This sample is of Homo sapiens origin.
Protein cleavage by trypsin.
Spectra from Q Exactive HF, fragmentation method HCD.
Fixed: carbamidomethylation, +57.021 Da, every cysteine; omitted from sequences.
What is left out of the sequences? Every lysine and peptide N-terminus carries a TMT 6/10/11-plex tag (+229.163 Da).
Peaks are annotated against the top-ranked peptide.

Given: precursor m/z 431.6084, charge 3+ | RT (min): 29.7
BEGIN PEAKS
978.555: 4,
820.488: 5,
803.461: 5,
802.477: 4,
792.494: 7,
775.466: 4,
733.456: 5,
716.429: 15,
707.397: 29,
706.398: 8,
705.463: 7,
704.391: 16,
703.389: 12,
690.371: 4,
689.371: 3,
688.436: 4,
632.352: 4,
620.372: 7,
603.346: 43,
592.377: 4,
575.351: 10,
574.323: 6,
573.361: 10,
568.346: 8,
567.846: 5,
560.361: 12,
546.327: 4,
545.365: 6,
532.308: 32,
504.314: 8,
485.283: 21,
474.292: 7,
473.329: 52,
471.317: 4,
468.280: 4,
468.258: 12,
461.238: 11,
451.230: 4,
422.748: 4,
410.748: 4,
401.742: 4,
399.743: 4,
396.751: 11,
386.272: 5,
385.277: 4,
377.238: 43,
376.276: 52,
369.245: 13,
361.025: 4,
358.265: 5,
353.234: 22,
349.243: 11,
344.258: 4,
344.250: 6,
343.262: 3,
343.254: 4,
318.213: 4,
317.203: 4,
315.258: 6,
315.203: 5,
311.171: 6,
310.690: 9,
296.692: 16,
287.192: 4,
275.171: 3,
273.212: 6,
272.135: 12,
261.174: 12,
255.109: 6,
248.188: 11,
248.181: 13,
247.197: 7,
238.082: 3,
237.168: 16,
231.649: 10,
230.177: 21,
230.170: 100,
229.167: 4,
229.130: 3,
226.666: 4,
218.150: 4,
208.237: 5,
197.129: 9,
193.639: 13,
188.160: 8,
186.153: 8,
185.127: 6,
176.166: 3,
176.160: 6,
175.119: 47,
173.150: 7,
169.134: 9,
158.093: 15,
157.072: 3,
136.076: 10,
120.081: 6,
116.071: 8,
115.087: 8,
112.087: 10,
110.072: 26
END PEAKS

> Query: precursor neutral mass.
By the relation M = (m/z − 1.00728) × 3, M is 1291.803 Da.

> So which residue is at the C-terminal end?
Lysine, symbol K.

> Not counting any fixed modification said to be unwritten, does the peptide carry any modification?
No, none to report.

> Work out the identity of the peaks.
376.276 (y1 +K) | 473.329 (y2 +P) | 237.168 (y2++) | 560.361 (y3 +S) | 386.272 (b1 +R) | 193.639 (b1++) | 275.171 (b2++ +Y) | 620.372 (b3 +A) | 310.690 (b3++) | 733.456 (b4 +L) | 820.488 (b5 +S) | 410.748 (b5++) | 358.265 (y1-H2O) | 532.308 (b2-NH3) | 603.346 (b3-NH3) | 716.429 (b4-NH3) | 802.477 (b5-H2O) | 803.461 (b5-NH3) | 401.742 (b5-H2O++) | 592.377 (a3) | 705.463 (a4) | 792.494 (a5) | 112.087 (imm. R-NH3) | 136.076 (imm. Y) | 230.170 (whole tag)

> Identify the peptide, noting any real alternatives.
#1 RYALSPK, almost certain

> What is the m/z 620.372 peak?
Identity of m/z 620.372: b3 - the first 3 residues (RYA), charge 1+.

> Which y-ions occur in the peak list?
y1, y2 and y3.

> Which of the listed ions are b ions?
b1, b2, b3, b4 and b5.